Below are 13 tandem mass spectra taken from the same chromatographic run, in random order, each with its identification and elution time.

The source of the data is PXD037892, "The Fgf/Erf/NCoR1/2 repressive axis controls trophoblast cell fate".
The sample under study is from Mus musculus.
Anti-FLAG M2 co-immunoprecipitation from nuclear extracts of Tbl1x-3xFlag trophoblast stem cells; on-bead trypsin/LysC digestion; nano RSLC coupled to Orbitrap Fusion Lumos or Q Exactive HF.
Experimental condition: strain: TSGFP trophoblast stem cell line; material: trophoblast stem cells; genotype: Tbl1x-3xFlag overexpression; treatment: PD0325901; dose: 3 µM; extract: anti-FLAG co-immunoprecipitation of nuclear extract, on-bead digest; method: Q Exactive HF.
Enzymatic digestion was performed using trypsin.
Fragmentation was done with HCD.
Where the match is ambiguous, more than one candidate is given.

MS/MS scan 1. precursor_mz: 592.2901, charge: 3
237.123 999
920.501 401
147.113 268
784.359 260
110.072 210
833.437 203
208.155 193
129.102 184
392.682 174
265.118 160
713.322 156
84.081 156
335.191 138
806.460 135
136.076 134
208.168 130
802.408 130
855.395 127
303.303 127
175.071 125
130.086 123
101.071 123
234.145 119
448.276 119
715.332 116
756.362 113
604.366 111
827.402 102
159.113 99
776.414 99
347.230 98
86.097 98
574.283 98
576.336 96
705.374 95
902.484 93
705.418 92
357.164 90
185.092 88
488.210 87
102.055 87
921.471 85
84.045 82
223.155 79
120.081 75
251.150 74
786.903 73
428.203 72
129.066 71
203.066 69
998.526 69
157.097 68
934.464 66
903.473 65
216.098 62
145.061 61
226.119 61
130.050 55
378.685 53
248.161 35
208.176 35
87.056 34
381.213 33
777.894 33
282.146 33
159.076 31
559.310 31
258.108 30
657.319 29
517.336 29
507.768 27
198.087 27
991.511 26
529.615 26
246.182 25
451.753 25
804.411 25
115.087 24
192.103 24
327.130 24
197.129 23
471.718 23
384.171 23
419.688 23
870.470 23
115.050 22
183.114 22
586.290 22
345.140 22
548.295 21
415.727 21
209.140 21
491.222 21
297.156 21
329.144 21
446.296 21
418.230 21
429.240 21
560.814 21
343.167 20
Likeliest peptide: DSERPQAASGAEQLTSK
Probability correct: 99%
Could also be: -
Assignments:
* 147.113 = y1+
* 784.359 = b7+
* 833.437 = y8+
* 129.102 = y1-H2O+
* 392.682 = b7++
* 713.322 = b6+
* 84.081 = immonium K-NH3
* 335.191 = y3+
* 855.395 = b8+
* 175.071 = a2+
* 130.086 = y1-NH3+
* 101.071 = immonium Q
* 234.145 = y2+
* 448.276 = y4+
* 756.362 = a7+
* 827.402 = a8+
* 776.414 = y7+
* 86.097 = immonium L/I
* 576.336 = y5+
* 705.374 = y6+
* 357.164 = b6++
* 488.210 = b4+
* 102.055 = immonium E
* 84.045 = immonium E-H2O
* 786.903 = y15++
* 428.203 = b8++
* 203.066 = b2+
* 216.098 = int. ASG
* 777.894 = y15-H2O++
* 559.310 = y5-NH3+
* 258.108 = int. GAE
* 198.087 = int. ASG-H2O
* 991.511 = y10+
* 471.718 = b9++
* 384.171 = b7-NH3++
* 419.688 = b8-NH3++
* 586.290 = parent-H2O+++
* 345.140 = int. SGAE
* 491.222 = b10-H2O++
* 297.156 = int. PQA
* 329.144 = int. AEQ
Eluted at 50.4 min

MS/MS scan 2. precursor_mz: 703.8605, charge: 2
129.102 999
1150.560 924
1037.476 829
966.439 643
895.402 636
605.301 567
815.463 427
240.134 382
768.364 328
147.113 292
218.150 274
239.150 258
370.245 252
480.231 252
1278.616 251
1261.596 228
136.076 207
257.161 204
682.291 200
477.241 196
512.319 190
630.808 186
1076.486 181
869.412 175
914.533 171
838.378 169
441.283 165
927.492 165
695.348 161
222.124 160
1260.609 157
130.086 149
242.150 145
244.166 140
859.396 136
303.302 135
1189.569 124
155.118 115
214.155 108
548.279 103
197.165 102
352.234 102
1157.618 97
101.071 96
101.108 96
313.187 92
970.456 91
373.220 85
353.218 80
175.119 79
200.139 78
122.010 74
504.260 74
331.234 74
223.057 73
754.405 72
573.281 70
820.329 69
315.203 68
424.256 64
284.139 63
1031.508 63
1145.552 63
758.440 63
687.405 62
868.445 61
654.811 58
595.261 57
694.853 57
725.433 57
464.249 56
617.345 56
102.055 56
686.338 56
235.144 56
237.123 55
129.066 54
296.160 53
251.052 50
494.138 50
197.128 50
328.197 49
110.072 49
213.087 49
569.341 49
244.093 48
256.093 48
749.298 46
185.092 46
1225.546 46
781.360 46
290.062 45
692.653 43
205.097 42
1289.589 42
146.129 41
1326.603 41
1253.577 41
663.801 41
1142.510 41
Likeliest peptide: KQLAAGGVSDC[Methylthio]LAK
Probability correct: 99%
Could also be: -
Assignments:
* 129.102 = y1-H2O+
* 1150.560 = y12+
* 1037.476 = y11+
* 966.439 = y10+
* 895.402 = y9+
* 240.134 = b2-NH3+
* 147.113 = y1+
* 218.150 = y2+
* 239.150 = b2-H2O+
* 370.245 = b3+
* 480.231 = y4+
* 1278.616 = y13+
* 1261.596 = y13-NH3+
* 257.161 = b2+
* 682.291 = y6+
* 512.319 = b5+
* 630.808 = b13++
* 1076.486 = b11+
* 838.378 = y8+
* 441.283 = b4+
* 927.492 = b10+
* 695.348 = parent-NH3++
* 1260.609 = b13+
* 130.086 = y1-NH3+
* 242.150 = int. QL
* 1189.569 = b12+
* 214.155 = int. QL-CO
* 352.234 = b3-H2O+
* 101.071 = immonium Q
* 101.108 = a1+
* 313.187 = int. QLA
* 353.218 = b3-NH3+
* 200.139 = y2-H2O+
* 331.234 = y3+
* 424.256 = b4-NH3+
* 595.261 = y5+
* 694.853 = parent-H2O++
* 725.433 = b8+
* 464.249 = b10++
* 129.066 = int. AG
* 569.341 = b6+
* 781.360 = y7+
Likely co-fragmented peptide: GSESSKPWPDATTYGAGSASR (3+), giving y1+ 175.119, y5+ 477.241, y6+ 548.279, y7+ 605.301, y8+ 768.364, b8+ 859.396, y9+ 869.412, y10+ 970.456, b11+ 1142.510, y13+ 1253.577
Eluted at 76.6 min

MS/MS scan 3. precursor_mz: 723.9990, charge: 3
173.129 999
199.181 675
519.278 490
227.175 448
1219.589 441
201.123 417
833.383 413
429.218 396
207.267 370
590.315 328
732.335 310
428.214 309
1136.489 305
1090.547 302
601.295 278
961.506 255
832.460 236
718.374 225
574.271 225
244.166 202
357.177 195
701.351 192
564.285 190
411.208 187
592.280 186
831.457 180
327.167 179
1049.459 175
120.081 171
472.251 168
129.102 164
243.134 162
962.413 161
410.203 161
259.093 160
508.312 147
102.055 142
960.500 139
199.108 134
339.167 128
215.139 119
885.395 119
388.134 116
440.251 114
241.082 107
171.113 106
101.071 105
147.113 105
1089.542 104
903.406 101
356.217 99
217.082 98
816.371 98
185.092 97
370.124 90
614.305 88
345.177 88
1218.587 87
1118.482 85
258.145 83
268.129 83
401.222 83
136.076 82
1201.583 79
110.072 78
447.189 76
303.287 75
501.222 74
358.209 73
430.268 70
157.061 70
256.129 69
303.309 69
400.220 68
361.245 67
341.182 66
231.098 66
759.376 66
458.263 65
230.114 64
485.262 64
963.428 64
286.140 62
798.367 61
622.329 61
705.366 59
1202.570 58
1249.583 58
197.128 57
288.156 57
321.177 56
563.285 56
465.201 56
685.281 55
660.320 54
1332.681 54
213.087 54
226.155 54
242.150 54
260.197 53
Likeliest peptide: TVSGISDSSSLSSETMENNPK
Probability correct: 99%
Could also be: -
Assignments:
* 173.129 = a2+
* 201.123 = b2+
* 833.383 = y7+
* 732.335 = y6+
* 1136.489 = y10+
* 601.295 = y5+
* 244.166 = y2+
* 327.167 = b4-H2O+
* 1049.459 = y9+
* 472.251 = y4+
* 129.102 = y1-H2O+
* 102.055 = immonium E
* 440.251 = b5-H2O+
* 147.113 = y1+
* 903.406 = b10-H2O+
* 816.371 = b9-H2O+
* 345.177 = b4+
* 1118.482 = y10-H2O+
* 258.145 = int. SGI
* 358.209 = y3+
* 430.268 = a5+
* 341.182 = y3-NH3+
* 458.263 = b5+
* 1249.583 = y11+
* 288.156 = b3+
* 660.320 = b7+
* 226.155 = y2-H2O+
Eluted at 87.0 min

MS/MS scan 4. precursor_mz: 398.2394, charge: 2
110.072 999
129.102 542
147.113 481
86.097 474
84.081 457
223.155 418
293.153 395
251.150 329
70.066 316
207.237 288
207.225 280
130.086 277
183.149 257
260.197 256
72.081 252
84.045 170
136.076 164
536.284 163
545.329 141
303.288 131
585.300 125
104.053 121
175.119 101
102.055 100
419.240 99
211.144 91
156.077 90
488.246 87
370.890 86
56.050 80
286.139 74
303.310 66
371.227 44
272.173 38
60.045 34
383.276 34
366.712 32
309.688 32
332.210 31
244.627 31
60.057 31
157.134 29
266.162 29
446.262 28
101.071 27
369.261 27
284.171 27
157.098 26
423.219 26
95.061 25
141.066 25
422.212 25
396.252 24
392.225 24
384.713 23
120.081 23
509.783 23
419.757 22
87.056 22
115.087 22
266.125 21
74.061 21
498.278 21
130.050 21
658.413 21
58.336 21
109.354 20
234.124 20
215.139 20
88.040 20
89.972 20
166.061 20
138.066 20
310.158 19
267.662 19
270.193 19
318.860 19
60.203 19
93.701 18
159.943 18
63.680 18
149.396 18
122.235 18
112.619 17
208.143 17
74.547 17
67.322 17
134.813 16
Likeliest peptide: HIVGEIK
Probability correct: 95%
Could also be: -
Assignments:
* 110.072 = immonium H
* 129.102 = y1-H2O+
* 147.113 = y1+
* 86.097 = immonium L/I
* 84.081 = immonium K-NH3
* 223.155 = a2+
* 251.150 = b2+
* 130.086 = y1-NH3+
* 260.197 = y2+
* 72.081 = immonium V
* 84.045 = immonium E-H2O
* 536.284 = b5+
* 545.329 = y5+
* 102.055 = immonium E
* 286.139 = int. VGE
* 371.227 = y3-H2O+
* 332.210 = b3-H2O+
* 446.262 = y4+
* 157.098 = int. VG
* 658.413 = y6+
Eluted at 27.6 min

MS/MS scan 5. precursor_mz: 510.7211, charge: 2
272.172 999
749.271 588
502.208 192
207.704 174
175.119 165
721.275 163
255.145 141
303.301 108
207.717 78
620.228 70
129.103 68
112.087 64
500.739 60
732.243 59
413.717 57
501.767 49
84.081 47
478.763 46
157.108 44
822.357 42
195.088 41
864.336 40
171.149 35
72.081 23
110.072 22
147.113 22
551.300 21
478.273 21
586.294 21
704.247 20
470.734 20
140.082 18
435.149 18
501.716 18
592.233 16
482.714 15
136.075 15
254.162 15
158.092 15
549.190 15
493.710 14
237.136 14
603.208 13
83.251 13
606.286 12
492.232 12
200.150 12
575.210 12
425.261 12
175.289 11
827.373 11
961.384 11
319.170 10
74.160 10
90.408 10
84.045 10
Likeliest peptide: RC[Methylthio]ENAEPR
Probability correct: 99%
Could also be: -
Assignments:
* 272.172 = y2+
* 749.271 = b6+
* 502.208 = parent-NH3++
* 175.119 = y1+
* 721.275 = a6+
* 255.145 = y2-NH3+
* 620.228 = b5+
* 112.087 = immonium R-NH3
* 732.243 = b6-NH3+
* 157.108 = y1-H2O+
* 864.336 = y7+
* 586.294 = y5+
* 435.149 = b3+
* 501.716 = parent-H2O++
* 592.233 = a5+
* 254.162 = y2-H2O+
* 158.092 = y1-NH3+
* 549.190 = b4+
* 603.208 = b5-NH3+
* 84.045 = immonium E-H2O
Eluted at 17.2 min

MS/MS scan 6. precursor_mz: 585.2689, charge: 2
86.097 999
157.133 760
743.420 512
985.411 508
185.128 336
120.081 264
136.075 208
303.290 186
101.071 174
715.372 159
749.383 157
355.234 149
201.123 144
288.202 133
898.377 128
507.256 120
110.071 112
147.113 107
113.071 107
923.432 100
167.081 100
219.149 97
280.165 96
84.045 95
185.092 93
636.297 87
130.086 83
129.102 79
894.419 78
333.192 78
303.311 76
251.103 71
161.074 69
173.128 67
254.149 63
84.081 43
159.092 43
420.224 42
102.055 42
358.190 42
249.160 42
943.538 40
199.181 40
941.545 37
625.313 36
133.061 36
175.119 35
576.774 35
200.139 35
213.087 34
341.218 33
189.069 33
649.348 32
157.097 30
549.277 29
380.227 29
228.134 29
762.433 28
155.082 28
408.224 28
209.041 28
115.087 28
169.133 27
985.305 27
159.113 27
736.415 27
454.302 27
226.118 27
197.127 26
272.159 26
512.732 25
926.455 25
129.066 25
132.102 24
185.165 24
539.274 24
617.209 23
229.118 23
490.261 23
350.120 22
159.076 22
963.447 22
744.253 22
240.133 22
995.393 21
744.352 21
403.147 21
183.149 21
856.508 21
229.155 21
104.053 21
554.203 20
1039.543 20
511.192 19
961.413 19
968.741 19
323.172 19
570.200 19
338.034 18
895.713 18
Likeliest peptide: ALSC[Methylthio]LESSWK
Probability correct: 99%
Could also be: -
Assignments:
* 86.097 = immonium L/I
* 157.133 = a2+
* 985.411 = y8+
* 185.128 = b2+
* 749.383 = y6+
* 201.123 = int. LS
* 898.377 = y7+
* 507.256 = y4+
* 147.113 = y1+
* 84.045 = immonium E-H2O
* 636.297 = y5+
* 130.086 = y1-NH3+
* 129.102 = y1-H2O+
* 333.192 = y2+
* 173.128 = int. LS-CO
* 254.149 = b3-H2O+
* 84.081 = immonium K-NH3
* 159.092 = immonium W
* 420.224 = y3+
* 102.055 = immonium E
* 272.159 = b3+
* 350.120 = int. LSC[Methylthio]
* 403.147 = b4-H2O+
Eluted at 121.2 min

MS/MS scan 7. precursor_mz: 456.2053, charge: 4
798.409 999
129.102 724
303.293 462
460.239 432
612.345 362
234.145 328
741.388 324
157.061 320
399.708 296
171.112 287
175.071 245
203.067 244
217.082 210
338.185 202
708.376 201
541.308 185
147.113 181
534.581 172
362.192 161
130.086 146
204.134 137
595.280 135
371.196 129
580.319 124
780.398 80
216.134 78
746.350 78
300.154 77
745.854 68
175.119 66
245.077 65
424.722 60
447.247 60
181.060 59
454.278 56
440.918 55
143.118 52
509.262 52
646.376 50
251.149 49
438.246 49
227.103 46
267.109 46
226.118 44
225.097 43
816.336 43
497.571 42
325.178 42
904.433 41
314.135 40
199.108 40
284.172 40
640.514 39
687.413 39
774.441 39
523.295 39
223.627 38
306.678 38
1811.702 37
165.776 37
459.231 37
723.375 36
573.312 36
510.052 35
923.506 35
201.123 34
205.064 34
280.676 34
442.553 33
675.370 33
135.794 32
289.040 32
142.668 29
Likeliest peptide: SDEDDDKLNDSKPESK
Probability correct: 99%
Could also be: -
Assignments:
* 129.102 = y1-H2O+
* 460.239 = y4+
* 234.145 = y2+
* 175.071 = a2+
* 203.067 = b2+
* 338.185 = y6++
* 147.113 = y1+
* 130.086 = y1-NH3+
* 216.134 = y2-H2O+
* 746.350 = y13++ iso1
* 745.854 = y13++
* 509.262 = y9++
* 497.571 = y13+++
* 904.433 = y8+
* 314.135 = int. PES
* 459.231 = y12+++
* 573.312 = y10++
* 675.370 = y6+
Likely co-fragmented peptide: LGEASHLGK (2+), giving b2+ 171.112, y2+ 204.134, b3+ 300.154, y4+ 454.278, y5+ 541.308, b6+ 595.280, y6+ 612.345, y7+ 741.388, y8+ 798.409
Eluted at 24.3 min

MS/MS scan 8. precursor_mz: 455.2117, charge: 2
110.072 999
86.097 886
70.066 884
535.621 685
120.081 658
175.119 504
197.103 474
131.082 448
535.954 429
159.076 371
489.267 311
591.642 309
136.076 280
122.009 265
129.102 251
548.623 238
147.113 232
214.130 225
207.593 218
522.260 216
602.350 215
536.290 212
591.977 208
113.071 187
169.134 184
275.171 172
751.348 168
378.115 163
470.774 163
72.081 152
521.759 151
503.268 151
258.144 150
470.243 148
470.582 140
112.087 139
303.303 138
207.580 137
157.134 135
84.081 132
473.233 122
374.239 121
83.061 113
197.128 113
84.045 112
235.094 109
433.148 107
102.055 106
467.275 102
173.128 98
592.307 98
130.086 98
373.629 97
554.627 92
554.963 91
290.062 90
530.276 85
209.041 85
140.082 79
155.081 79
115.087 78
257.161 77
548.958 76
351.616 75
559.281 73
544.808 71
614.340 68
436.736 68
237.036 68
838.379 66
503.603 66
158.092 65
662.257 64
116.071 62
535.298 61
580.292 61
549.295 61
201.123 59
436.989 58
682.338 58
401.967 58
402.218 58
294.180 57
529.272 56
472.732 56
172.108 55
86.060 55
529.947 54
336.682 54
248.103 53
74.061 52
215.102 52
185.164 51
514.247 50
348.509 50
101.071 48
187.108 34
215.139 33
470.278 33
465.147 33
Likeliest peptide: ASC[Methylthio]IDVQK
Probability correct: 99%
Could also be: -
Assignments:
* 86.097 = immonium L/I
* 131.082 = a2+
* 159.076 = b2+
* 489.267 = y4+
* 129.102 = y1-H2O+
* 147.113 = y1+
* 602.350 = y5+
* 275.171 = y2+
* 751.348 = y6+
* 378.115 = int. C[Methylthio]ID
* 72.081 = immonium V
* 258.144 = y2-NH3+
* 84.081 = immonium K-NH3
* 374.239 = y3+
* 84.045 = immonium Q-NH3
* 130.086 = y1-NH3+
* 290.062 = b3-H2O+
* 257.161 = y2-H2O+
* 838.379 = y7+
* 101.071 = immonium Q
* 465.147 = int. SC[Methylthio]ID
Eluted at 58.1 min

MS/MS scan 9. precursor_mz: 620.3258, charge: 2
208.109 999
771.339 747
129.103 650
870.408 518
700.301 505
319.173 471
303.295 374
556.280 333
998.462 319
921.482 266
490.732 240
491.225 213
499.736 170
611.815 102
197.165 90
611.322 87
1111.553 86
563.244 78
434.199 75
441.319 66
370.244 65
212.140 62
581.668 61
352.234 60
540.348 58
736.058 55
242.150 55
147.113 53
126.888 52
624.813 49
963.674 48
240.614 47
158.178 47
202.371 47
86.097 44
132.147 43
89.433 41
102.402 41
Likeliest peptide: KIQVAHEDSGR
Probability correct: 99%
Could also be: -
Assignments:
* 771.339 = y7+
* 870.408 = y8+
* 700.301 = y6+
* 319.173 = y3+
* 556.280 = y10++
* 998.462 = y9+
* 921.482 = b8+
* 490.732 = y9-H2O++
* 491.225 = y9-NH3++
* 499.736 = y9++
* 611.815 = parent-NH3++
* 611.322 = parent-H2O++
* 1111.553 = y10+
* 563.244 = y5+
* 434.199 = y4+
* 370.244 = b3+
* 352.234 = b3-H2O+
* 540.348 = b5+
* 242.150 = int. IQ
* 86.097 = immonium L/I
Eluted at 15.3 min

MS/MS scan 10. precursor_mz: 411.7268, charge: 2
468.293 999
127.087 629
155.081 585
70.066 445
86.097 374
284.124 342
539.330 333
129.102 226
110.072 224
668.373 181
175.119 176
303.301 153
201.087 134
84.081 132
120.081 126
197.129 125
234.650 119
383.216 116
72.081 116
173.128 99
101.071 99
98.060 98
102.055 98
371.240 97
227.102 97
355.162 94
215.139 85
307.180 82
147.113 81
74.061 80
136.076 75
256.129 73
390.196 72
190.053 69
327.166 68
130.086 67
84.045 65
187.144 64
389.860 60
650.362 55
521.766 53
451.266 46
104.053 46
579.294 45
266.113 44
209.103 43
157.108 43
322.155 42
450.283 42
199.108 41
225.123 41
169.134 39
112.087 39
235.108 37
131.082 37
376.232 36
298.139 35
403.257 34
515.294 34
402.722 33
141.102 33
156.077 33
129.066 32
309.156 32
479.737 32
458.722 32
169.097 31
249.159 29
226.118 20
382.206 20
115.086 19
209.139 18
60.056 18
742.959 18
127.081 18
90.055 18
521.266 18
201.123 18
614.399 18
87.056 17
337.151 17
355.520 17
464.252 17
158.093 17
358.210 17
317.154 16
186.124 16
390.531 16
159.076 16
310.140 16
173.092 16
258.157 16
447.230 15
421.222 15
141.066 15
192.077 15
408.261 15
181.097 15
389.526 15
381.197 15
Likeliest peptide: GPEAPPVR
Probability correct: 99%
Could also be: -
Assignments:
* 468.293 = y4+
* 127.087 = a2+
* 155.081 = b2+
* 70.066 = immonium P
* 284.124 = b3+
* 539.330 = y5+
* 668.373 = y6+
* 175.119 = y1+
* 201.087 = int. EA
* 197.129 = int. PV
* 234.650 = y4++
* 383.216 = y7++
* 72.081 = immonium V
* 102.055 = immonium E
* 371.240 = y3+
* 227.102 = int. PE
* 355.162 = b4+
* 256.129 = a3+
* 327.166 = a4+
* 84.045 = immonium E-H2O
* 650.362 = y6-H2O+
* 451.266 = y4-NH3+
* 266.113 = b3-H2O+
* 157.108 = y1-H2O+
* 450.283 = y4-H2O+
* 199.108 = int. PE-CO
* 169.134 = int. PV-CO
* 112.087 = immonium R-NH3
* 298.139 = int. PEA
* 402.722 = parent-H2O++
* 141.102 = int. AP-CO
* 169.097 = int. AP
* 337.151 = b4-H2O+
* 158.093 = y1-NH3+
* 173.092 = int. EA-CO
Eluted at 33.7 min

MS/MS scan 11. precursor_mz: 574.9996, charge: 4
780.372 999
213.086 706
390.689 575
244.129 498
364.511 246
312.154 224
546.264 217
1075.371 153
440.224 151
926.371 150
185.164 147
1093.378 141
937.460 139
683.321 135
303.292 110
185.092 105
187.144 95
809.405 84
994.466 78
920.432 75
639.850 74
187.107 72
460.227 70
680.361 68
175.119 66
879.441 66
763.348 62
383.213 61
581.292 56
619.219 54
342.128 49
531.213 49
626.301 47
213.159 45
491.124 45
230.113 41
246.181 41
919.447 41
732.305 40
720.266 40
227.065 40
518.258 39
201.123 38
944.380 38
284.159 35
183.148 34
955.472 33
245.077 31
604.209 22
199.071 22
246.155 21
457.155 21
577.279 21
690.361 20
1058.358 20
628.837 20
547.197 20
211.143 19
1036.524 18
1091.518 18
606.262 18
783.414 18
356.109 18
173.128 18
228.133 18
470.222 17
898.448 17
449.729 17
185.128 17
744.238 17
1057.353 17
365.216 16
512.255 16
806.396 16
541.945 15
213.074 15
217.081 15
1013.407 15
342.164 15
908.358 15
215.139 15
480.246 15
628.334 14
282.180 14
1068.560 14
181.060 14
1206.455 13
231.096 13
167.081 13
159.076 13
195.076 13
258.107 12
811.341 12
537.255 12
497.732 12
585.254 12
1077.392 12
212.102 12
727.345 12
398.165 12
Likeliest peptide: EDETKPEDC[Methylthio]IPDVPGNEHAR
Probability correct: 99%
Could also be: -
Assignments:
* 780.372 = y7+
* 213.086 = int. PD
* 390.689 = y7++
* 364.511 = y10+++
* 312.154 = int. PDV
* 546.264 = y10++
* 1075.371 = b9-H2O+
* 440.224 = y8++
* 926.371 = b8-H2O+
* 1093.378 = b9+
* 683.321 = y6+
* 185.092 = int. PD-CO
* 994.466 = y9+
* 175.119 = y1+
* 879.441 = y8+
* 763.348 = y7-NH3+
* 383.213 = y3+
* 342.128 = int. PED
* 626.301 = y5+
* 491.124 = int. PEDC[Methylthio]
* 227.065 = b2-H2O+
* 944.380 = b8+
* 183.148 = int. IP-CO
* 245.077 = b2+
* 604.209 = int. PEDC[Methylthio]I
* 246.155 = y2+
* 457.155 = b4-H2O+
* 547.197 = b9++
* 211.143 = int. IP
* 1091.518 = y10+
* 606.262 = int. PGNEHA
* 356.109 = b3-H2O+
* 470.222 = int. KPED
* 512.255 = y4+
* 217.081 = a2+
* 342.164 = y6++
* 1206.455 = b10+
* 231.096 = int. ET
* 811.341 = b7-H2O+
* 537.255 = y10-H2O++
* 497.732 = y9++
* 585.254 = b5-H2O+
* 398.165 = int. PGNE
Eluted at 91.8 min

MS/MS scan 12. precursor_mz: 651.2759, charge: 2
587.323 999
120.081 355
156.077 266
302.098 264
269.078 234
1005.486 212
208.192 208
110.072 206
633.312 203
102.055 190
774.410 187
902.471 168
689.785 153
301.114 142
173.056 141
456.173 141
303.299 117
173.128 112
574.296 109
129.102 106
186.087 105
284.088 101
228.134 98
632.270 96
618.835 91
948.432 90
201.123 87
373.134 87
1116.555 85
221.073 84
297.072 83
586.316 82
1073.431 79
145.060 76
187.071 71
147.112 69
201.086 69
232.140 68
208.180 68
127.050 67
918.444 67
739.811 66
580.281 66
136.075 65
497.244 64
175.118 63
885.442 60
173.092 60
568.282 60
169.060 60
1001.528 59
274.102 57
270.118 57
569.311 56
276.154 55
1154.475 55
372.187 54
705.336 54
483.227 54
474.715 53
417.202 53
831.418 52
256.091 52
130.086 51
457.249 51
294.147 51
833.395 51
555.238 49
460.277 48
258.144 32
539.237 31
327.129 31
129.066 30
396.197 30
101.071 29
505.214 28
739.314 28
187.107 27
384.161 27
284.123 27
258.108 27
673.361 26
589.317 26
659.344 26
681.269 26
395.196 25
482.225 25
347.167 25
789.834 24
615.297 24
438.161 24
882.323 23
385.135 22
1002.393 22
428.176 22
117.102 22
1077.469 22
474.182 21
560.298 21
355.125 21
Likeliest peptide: FC[Methylthio]SSNQEAIEK
Probability correct: 99%
Could also be: -
Assignments:
* 120.081 = immonium F
* 269.078 = a2+
* 1005.486 = y9+
* 102.055 = immonium E
* 129.102 = y1-H2O+
* 297.072 = b2+
* 147.112 = y1+
* 918.444 = y8+
* 276.154 = y2+
* 1154.475 = y10+
* 831.418 = y7+
* 130.086 = y1-NH3+
* 460.277 = y4+
* 258.144 = y2-H2O+
* 101.071 = immonium Q
* 589.317 = y5+
Eluted at 64.3 min

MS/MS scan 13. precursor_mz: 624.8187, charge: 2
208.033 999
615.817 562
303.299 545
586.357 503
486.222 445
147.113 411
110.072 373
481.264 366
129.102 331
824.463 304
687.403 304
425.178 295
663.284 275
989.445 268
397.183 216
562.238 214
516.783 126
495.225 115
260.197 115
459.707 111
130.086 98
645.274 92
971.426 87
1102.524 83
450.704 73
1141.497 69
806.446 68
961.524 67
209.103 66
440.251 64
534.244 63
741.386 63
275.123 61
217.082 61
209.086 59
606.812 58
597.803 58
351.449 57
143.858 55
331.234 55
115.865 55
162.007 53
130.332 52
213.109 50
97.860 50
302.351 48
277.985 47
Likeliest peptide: SEAHHTPGTALK
Probability correct: 99%
Could also be: -
Assignments:
* 615.817 = parent-H2O++
* 586.357 = y6+
* 486.222 = b10-H2O++
* 147.113 = y1+
* 110.072 = immonium H
* 481.264 = y9++
* 129.102 = y1-H2O+
* 824.463 = y8+
* 687.403 = y7+
* 425.178 = b4+
* 663.284 = b6+
* 989.445 = b10+
* 397.183 = a4+
* 562.238 = b5+
* 516.783 = y10++
* 495.225 = b10++
* 260.197 = y2+
* 459.707 = b9++
* 130.086 = y1-NH3+
* 645.274 = b6-H2O+
* 971.426 = b10-H2O+
* 1102.524 = b11+
* 450.704 = b9-H2O++
* 806.446 = y8-H2O+
* 961.524 = y9+
* 209.103 = int. AH
* 440.251 = int. PGTAL
* 534.244 = a5+
* 275.123 = int. HH
* 217.082 = b2+
* 331.234 = y3+
Eluted at 15.2 min